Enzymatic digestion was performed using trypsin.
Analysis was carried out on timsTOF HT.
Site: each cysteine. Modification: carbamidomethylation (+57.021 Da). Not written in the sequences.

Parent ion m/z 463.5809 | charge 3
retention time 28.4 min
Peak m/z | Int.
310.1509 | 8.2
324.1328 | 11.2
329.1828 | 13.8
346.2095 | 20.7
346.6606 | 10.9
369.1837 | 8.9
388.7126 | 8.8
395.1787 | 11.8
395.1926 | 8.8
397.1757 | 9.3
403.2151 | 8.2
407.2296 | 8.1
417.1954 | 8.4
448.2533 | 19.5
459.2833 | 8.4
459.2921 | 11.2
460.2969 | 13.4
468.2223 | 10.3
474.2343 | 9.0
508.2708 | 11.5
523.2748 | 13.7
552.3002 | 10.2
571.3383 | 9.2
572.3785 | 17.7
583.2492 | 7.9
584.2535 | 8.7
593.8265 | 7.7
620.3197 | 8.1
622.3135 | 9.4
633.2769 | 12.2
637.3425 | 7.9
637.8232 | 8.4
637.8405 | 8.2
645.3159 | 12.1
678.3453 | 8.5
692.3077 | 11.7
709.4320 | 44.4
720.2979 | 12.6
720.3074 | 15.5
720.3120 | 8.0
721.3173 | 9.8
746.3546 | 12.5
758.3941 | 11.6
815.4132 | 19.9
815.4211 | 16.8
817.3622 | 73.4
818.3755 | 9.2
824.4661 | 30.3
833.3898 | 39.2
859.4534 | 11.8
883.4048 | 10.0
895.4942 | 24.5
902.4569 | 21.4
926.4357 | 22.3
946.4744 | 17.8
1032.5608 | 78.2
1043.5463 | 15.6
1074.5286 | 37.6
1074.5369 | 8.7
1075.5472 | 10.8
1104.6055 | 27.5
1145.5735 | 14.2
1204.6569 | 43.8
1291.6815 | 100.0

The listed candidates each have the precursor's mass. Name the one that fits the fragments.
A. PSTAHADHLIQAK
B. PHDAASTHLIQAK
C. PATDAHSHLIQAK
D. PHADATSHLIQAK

A, that is, PSTAHADHLIQAK.

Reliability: very strong, 99%
Peak assignments: 310.1509 [int. TAH]; 324.1328 [int. HAD]; 329.1828 [y3-NH3]; 346.2095 [y3]; 448.2533 [y8(2+)]; 459.2921 [y4]; 508.2708 [y9-NH3(2+)]; 552.3002 [y10(2+)]; 572.3785 [y5]; 593.8265 [y11-H2O(2+)]; 637.3425 [y12-H2O(2+)]; 637.8232 [y12-NH3(2+)]; 637.8405 [y12-H2O(2+) iso1]; 709.4320 [y6]; 817.3622 [b8]; 824.4661 [y7]; 895.4942 [y8]; 1032.5608 [y9]; 1043.5463 [b10]; 1204.6569 [y11]; 1291.6815 [y12]